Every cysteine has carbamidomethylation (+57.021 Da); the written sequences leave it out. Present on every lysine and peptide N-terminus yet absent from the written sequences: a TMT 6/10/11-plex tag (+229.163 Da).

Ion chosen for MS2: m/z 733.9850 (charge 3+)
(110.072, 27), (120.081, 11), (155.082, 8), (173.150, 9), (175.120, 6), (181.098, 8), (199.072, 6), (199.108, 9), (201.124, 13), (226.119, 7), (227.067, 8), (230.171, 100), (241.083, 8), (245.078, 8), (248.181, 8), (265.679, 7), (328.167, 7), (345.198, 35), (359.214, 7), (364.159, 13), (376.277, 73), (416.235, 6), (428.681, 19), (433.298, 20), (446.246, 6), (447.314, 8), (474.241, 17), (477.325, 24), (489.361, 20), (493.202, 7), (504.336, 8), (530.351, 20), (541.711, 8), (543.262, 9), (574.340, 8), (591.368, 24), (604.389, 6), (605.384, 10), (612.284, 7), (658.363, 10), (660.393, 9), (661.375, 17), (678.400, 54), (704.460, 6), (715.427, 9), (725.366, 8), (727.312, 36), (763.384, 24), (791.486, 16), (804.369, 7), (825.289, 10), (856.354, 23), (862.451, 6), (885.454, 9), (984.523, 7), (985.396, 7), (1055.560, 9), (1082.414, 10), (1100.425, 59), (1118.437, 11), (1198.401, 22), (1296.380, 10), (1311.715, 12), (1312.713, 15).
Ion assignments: 376.277 -> y1, 477.325 -> y2, 591.368 -> y3, 678.400 -> y4, 791.486 -> y5, 345.198 -> b1, 474.241 -> b2, 1296.380 -> b8, 574.340 -> y3-NH3, 660.393 -> y4-H2O, 661.375 -> y4-NH3, 543.262 -> b3-H3PO4, 825.289 -> b5-H3PO4, 1198.401 -> b8-H3PO4, 446.246 -> a2, 230.171 -> intact tag
Assignment: DES(ph)S(ph)DEEDLLSNTK (99%)
Precursor mass error: +2.6 ppm
Protein match: Deoxynucleotidyltransferase terminal-interacting protein 2 (Dnttip2, Q8R2M2)
Position in protein: 542-555
Species: Mus musculus
Precursor neutral mass: 2198.933 Da

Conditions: Organism: Mus musculus. Sample conditions: strain: C57BL/6J; material: pancreatic islets.